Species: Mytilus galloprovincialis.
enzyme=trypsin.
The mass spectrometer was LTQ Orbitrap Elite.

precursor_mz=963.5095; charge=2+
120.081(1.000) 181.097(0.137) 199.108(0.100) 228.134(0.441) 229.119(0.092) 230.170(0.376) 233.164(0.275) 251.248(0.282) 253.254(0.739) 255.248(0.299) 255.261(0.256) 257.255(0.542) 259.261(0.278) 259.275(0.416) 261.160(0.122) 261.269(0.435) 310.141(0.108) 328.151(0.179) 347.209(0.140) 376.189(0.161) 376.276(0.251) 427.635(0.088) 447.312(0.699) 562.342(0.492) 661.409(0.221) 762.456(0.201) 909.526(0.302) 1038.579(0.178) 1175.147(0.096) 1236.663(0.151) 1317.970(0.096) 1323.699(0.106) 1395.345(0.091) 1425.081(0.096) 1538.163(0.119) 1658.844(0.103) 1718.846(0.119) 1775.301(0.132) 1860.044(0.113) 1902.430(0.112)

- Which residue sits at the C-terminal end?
  Lysine, written K.

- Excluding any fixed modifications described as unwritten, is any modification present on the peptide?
  Reportable modification: yes; a TMT 6/10/11-plex tag on K16.

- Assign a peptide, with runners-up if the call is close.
  AGVFLDSPTEFTVDAK(tmt)
P(correct): 99%
Other contenders: none

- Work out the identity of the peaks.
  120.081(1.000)[F immonium] 181.097(0.137)[unassigned] 199.108(0.100)[unassigned] 228.134(0.441)[b3] 229.119(0.092)[unassigned] 230.170(0.376)[intact tag] 233.164(0.275)[unassigned] 251.248(0.282)[unassigned] 253.254(0.739)[unassigned] 255.248(0.299)[unassigned] 255.261(0.256)[unassigned] 257.255(0.542)[unassigned] 259.261(0.278)[unassigned] 259.275(0.416)[unassigned] 261.160(0.122)[unassigned] 261.269(0.435)[unassigned] 310.141(0.108)[internal PTE-H2O] 328.151(0.179)[internal PTE] 347.209(0.140)[unassigned] 376.189(0.161)[internal FLD] 376.276(0.251)[y1] 427.635(0.088)[unassigned] 447.312(0.699)[y2] 562.342(0.492)[y3] 661.409(0.221)[y4] 762.456(0.201)[y5] 909.526(0.302)[y6] 1038.579(0.178)[unassigned] 1175.147(0.096)[unassigned] 1236.663(0.151)[y9] 1317.970(0.096)[unassigned] 1323.699(0.106)[y10] 1395.345(0.091)[unassigned] 1425.081(0.096)[unassigned] 1538.163(0.119)[unassigned] 1658.844(0.103)[unassigned] 1718.846(0.119)[unassigned] 1775.301(0.132)[unassigned] 1860.044(0.113)[unassigned] 1902.430(0.112)[unassigned]

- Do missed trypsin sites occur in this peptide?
  None.